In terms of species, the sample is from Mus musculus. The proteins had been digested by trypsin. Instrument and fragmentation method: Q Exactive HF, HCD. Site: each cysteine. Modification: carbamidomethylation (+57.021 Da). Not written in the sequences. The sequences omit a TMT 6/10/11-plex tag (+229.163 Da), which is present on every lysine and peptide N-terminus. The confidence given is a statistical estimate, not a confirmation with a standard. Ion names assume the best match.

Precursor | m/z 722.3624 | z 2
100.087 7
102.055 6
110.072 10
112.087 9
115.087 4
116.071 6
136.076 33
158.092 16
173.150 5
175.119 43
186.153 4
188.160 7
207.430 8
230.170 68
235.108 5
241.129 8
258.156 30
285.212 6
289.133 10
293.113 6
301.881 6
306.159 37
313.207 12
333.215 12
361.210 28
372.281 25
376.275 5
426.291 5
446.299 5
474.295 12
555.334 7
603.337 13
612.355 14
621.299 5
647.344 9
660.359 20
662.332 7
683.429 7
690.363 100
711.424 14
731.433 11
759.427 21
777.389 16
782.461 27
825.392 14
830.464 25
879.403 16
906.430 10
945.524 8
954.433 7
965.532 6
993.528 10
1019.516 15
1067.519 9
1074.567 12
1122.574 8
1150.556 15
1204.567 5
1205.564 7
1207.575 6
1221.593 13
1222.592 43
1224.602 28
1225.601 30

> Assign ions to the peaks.
- 175.119: y1
- 361.210: b1
- 474.295: b2
- 603.337: b3
- 660.359: b4
- 759.427: b5
- 830.464: b6
- 993.528: b7
- 1122.574: b8
- 158.092: y1-NH3
- 258.156: y2-CH4SO
- 621.299: y5-CH4SO
- 777.389: y7-CH4SO
- 906.430: y8-CH4SO
- 1019.516: y9-CH4SO
- 333.215: a1
- 446.299: a2
- 731.433: a5
- 965.532: a7
- 690.363: prec-CH4SO++
- 102.055: imm. E
- 112.087: imm. R-NH3
- 136.076: imm. Y
- 230.170: intact tag

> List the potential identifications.
1. MIEGVAYEM[Oxidation]R	0.99

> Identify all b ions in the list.
b1, b2, b3, b4, b5, b6, b7 and b8.

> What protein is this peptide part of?
Myosin-binding protein C, cardiac-type (Mybpc3, O70468), residues 832 to 841.